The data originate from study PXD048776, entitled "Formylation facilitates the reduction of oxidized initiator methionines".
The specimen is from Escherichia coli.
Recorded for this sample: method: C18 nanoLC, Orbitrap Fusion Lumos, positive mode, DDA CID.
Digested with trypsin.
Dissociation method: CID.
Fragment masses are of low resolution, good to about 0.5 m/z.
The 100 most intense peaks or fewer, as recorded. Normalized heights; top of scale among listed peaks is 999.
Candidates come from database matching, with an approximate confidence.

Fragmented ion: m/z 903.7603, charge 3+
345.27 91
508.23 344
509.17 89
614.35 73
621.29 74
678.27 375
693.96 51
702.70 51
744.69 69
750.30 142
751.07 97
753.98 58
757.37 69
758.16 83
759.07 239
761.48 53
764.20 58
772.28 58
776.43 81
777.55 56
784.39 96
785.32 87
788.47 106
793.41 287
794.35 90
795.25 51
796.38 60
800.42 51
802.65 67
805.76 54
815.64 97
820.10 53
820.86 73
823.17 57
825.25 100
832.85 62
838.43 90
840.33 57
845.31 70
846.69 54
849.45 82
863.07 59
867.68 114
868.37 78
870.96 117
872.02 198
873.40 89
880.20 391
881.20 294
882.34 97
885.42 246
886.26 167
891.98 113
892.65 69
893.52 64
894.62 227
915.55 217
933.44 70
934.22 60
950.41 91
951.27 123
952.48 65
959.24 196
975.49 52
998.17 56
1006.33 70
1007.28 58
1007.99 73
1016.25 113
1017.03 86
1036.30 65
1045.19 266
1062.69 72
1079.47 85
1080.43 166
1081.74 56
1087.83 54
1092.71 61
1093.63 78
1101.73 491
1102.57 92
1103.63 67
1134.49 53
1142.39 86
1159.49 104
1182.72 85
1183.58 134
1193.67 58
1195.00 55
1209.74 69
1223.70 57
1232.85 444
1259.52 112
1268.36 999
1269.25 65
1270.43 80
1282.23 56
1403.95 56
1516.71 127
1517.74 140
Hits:
1. IENQEGLNNFDEILEASDGIM[Dioxidation]VAR (confidence 0.90)
Chemical formula: C113H181N31O44S | Mass error: -0.3 ppm | Share of listed intensity explained: 50% | Bond coverage: 15 of 23 | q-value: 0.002 | Taxon: Escherichia coli | Neutral mass: 2708.259 Da | Order taken from the database: I1-E5, G6-L7, D11-I13
Peak labels:
mz,ion
345.27,y3
508.23,y4
621.29,y5
678.27,y6
793.41,y7
951.27,y9
1080.43,y10
1193.67,y11
849.45,y15++
614.35,b5
784.39,b7
1159.49,b10
1516.71,b13
759.07,b13++
815.64,b14++
915.55,b16++
959.24,b17++
1045.19,b19++
1101.73,b20++
1232.85,b22++
1268.36,b23++
933.44,y9-H2O
1142.39,b10-NH3
870.96,b15-H2O++
880.20,y8 or b15++
509.17,y4 M+1
794.35,y7 M+1
1517.74,b13 M+1